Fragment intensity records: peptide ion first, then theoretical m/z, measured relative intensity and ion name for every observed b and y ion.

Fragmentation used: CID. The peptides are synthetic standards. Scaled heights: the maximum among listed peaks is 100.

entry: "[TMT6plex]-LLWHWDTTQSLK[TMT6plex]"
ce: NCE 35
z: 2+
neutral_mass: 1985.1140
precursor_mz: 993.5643
moz: [343.254,376.276,456.338,489.360,576.392,642.418,672.859,704.450,749.388,765.899,779.477,805.498,822.441,906.546,965.556,1021.573,1080.583,1181.630,1207.652,1282.678,1344.711,1410.737,1497.769,1530.790,1610.853,1643.874]
intensity: [10,15,20,5,8,22,5,5,3,2,20,7,4,39,100,22,29,3,31,1,31,4,2,16,5,5]
ann: ["b1","y1","b2","y2","y3","b3","y9^2","y4","b10^2","y10^2","b4","y5","y11^2","y6","b5","y7","b6","b7","y8","b8","y9","b9","b10","y10","b11","y11"]

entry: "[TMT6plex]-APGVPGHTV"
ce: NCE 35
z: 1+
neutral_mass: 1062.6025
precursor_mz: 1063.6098
moz: [301.207,356.193,455.282,510.267,554.350,609.336,708.424,763.410,845.483,946.531]
intensity: [3,2,13,36,68,2,5,100,21,15]
ann: ["b1","y3","b3","y5","b4","y6","b6","y8","b7","b8"]

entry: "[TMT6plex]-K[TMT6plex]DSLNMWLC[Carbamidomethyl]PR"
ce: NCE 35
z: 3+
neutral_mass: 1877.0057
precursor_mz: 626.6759
moz: [272.172,294.218,351.731,395.247,432.202,451.789,508.811,545.286,574.331,587.428,588.786,646.300,667.371,723.913,731.366,789.487,803.928,852.454,862.406,976.449,1089.533,1176.565]
intensity: [2,4,42,8,6,4,26,9,38,4,100,2,9,21,11,6,8,6,36,6,2,13]
ann: ["y2","b1^2","b2^2","b3^2","y3","b4^2","b5^2","y4","b6^2","b1","y9^2","y10^2","b7^2","b8^2","y5","b3","b9^2","b10^2","y6","y7","y8","y9"]

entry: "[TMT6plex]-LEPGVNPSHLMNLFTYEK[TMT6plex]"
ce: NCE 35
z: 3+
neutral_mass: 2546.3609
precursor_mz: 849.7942
moz: [343.254,376.276,472.297,505.318,572.316,580.817,626.371,637.359,668.382,694.378,702.879,725.440,759.900,762.908,769.429,816.443,839.482,889.977,911.972,916.498,936.535,940.501,1022.032,1023.567,1029.582,1038.543,1086.553,1143.625,1160.626,1273.710,1274.665,1387.749,1524.808]
intensity: [4,11,19,17,13,37,3,51,27,3,29,12,66,10,45,100,20,31,2,60,1,11,7,22,19,14,16,25,5,2,25,8,1]
ann: ["b1","y1","b2","y2","y7^2","b9^2","b4","b10^2","y3","y9^2","b11^2","b5","b12^2","y10^2","y4","b13^2","b6","b14^2","y13^2","y5","b7","b15^2","b16^2","b8","y6","y16^2","b17^2","y7","b9","b10","y8","y9","y10"]

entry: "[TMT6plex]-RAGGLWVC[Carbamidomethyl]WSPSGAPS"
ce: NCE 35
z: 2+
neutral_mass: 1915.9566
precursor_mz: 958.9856
moz: [386.271,514.330,515.246,565.311,571.351,602.278,658.350,684.435,701.866,750.393,788.357,793.909,822.419,857.938,870.515,906.464,969.583,1129.614,1315.693,1402.725,1403.641,1643.831,1714.869]
intensity: [1,1,7,3,1,3,4,4,11,1,2,9,46,100,9,9,9,3,11,18,9,2,11]
ann: ["b1","b3","y6","b8^2","b4","y7","b9^2","b5","b10^2","b11^2","y8","b12^2","b13^2","b14^2","b6","b15^2","b7","b8","b9","b10","y13","b13","b14"]

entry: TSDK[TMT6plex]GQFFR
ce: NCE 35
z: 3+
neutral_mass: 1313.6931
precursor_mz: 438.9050
moz: [175.119,189.087,299.161,304.114,322.187,327.672,331.190,359.700,423.730,469.256,497.264,506.301,563.814,570.798,597.314,607.330,654.336,661.372,718.393]
intensity: [4,10,2,5,19,1,24,3,16,34,7,33,100,7,10,15,32,1,1]
ann: ["y1","b2","y4^2","b3","y2","y5^2","b4^2","b5^2","b6^2","y3","b7^2","y6^2","y7^2","b8^2","y4","y8^2","y5","b4","b5"]

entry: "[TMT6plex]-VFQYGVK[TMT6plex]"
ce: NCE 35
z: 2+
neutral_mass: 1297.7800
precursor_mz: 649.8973
moz: [329.239,376.276,475.344,476.307,532.366,604.366,695.429,767.429,823.488,824.450,923.519,970.556]
intensity: [39,35,11,26,46,48,53,26,26,20,28,100]
ann: ["b1","y1","y2","b2","y3","b3","y4","b4","y5","b5","b6","y6"]

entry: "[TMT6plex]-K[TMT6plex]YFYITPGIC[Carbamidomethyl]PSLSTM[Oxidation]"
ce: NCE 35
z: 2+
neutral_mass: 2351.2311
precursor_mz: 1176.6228
moz: [467.217,587.428,651.302,714.918,750.491,771.460,811.332,851.476,897.560,900.002,924.417,943.518,981.438,1000.060,1043.576,1060.623,1078.491,1094.100,1274.755,1292.622,1371.808,1428.829,1455.686,1541.913,1701.944,1886.029,1999.113]
intensity: [1,14,18,7,6,6,14,26,14,2,1,27,2,11,11,59,54,13,100,1,1,6,1,43,30,2,3]
ann: ["y4","b1","y6","b8^2","b2","b9^2","y7","b10^2","b3","b11^2","y8","b12^2","y9","b13^2","b14^2","b4","y10","b15^2","b6","y12","b7","b8","y13","b9","b10","b12","b13"]

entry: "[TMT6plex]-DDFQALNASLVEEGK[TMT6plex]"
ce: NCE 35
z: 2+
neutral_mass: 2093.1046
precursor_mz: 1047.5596
moz: [345.197,376.276,433.297,460.224,562.340,607.292,691.382,735.351,790.451,806.388,875.465,903.535,919.472,990.567,1033.515,1061.604,1104.552,1175.647,1191.584,1288.731,1304.668,1359.768,1403.737,1487.827,1532.779,1634.895,1661.822,1718.844,1749.922]
intensity: [17,8,53,86,42,30,62,84,55,100,1,35,80,78,33,45,60,99,30,61,24,58,37,18,25,47,23,5,16]
ann: ["b1","y1","y2","b2","y3","b3","y4","b4","y5","b5","y14^2","y6","b6","y7","b7","y8","b8","y9","b9","y10","b10","y11","b11","y12","b12","y13","b13","b14","y14"]

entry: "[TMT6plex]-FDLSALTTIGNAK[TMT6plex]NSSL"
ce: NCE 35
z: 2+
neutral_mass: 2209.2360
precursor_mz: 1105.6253
moz: [377.239,420.209,492.266,605.350,692.382,763.419,777.467,803.454,848.504,859.996,876.503,896.024,917.510,953.046,962.547,977.551,996.562,1019.568,1040.078,1078.598,1132.652,1191.682,1233.700,1248.704,1334.748,1362.747,1433.784,1447.832,1518.869,1605.901,1718.985,1834.012]
intensity: [6,2,54,19,24,42,16,1,25,2,57,32,1,50,17,36,28,100,44,19,29,20,44,16,62,14,15,32,26,30,43,12]
ann: ["b1","y4","b2","b3","b4","b5","y5","y14^2","y6","y15^2","b6","b13^2","y16^2","b14^2","y7","b7","b15^2","y8","b16^2","b8","y9","b9","y10","b10","y11","b11","b12","y12","y13","y14","y15","y16"]

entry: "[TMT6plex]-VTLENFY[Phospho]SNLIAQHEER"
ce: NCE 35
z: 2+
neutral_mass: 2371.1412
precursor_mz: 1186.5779
moz: [430.286,433.204,543.370,570.263,672.413,698.322,769.359,786.456,793.854,882.443,915.396,933.524,970.479,995.527,1022.462,1035.001,1099.522,1109.570,1176.554,1196.602,1263.586,1377.629,1439.631,1490.713,1586.700,1603.797,1674.834,1700.743,1802.893,1829.785,1939.952,1942.870]
intensity: [16,8,20,24,49,23,100,29,2,38,5,29,5,29,13,4,14,26,4,23,3,15,17,26,31,51,18,31,14,6,4,9]
ann: ["b2","y3","b3","y4","b4","y5","y6","b5","y12^2","y7","y14^2","b6","b14^2","y8","y16^2","b15^2","b16^2","y9","b7","y10","b8","b9","y11","b10","y12","b11","b12","y13","b13","y14","b14","y15"]

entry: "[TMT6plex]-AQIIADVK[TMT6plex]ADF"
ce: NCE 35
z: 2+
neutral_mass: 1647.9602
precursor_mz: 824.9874
moz: [301.207,429.266,542.350,649.416,655.434,684.934,709.408,726.471,742.448,808.477,841.498,923.504,940.567,994.541,1107.625,1220.709,1348.767]
intensity: [7,14,15,16,13,10,6,6,100,27,31,7,6,16,16,7,6]
ann: ["b1","b2","b3","b8^2","b4","b9^2","y4","b5","b10^2","y5","b6","y6","b7","y7","y8","y9","y10"]

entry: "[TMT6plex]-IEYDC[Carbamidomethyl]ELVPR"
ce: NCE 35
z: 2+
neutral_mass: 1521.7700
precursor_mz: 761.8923
moz: [272.172,343.254,371.240,444.716,472.297,484.324,613.367,635.360,750.387,773.397,888.424,910.418,1039.460,1051.488,1152.544,1180.530,1251.613,1348.666]
intensity: [11,19,5,5,31,43,4,8,92,100,9,6,43,29,25,41,42,5]
ann: ["y2","b1","y3","y7^2","b2","y4","y5","b3","b4","y6","y7","b5","b6","y8","b7","y9","b8","b9"]